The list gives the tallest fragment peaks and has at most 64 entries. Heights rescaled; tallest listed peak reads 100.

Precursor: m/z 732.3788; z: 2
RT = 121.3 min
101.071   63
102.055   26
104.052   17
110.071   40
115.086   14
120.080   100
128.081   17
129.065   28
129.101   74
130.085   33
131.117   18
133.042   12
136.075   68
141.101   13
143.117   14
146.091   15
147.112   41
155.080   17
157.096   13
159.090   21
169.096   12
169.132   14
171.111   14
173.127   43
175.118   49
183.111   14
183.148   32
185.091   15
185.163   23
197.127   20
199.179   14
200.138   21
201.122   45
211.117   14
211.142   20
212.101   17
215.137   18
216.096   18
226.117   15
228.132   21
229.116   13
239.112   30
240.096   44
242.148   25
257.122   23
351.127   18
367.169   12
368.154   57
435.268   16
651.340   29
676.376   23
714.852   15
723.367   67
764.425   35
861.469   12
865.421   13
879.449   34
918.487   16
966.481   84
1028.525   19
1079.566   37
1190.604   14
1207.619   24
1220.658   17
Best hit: QQQLSDLSEFLR (prob. 0.99)
Molecular formula: C63H102N18O22 | Theoretical neutral mass: 1462.7416 Da | Mass error: +1.0 ppm | Precursor neutral mass: 1462.743 Da | Order not fixed by the main ion series: S8-E9, F10-L11
Peak annotations: y1 = 175.118, y3 = 435.268, y5 = 651.340, y6 = 764.425, y7 = 879.449, y8 = 966.481, y9 = 1079.566, y10 = 1207.619, b2 = 257.122, y10-NH3 = 1190.604, b2-H2O = 239.112, b2-NH3 = 240.096, b3-H2O = 367.169, b3-NH3 = 368.154, a1 = 101.071, precursor-H2O++ = 723.367, LS-CO internal = 173.127, LS-H2O internal = 183.111, LS internal = 201.122, DL internal = 229.116, QL internal = 242.148, imm(E) = 102.055, imm(F) = 120.080

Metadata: The material is from Sparus aurata. Proteins were subjected to digestion with trypsin. Analysis was carried out on Q Exactive.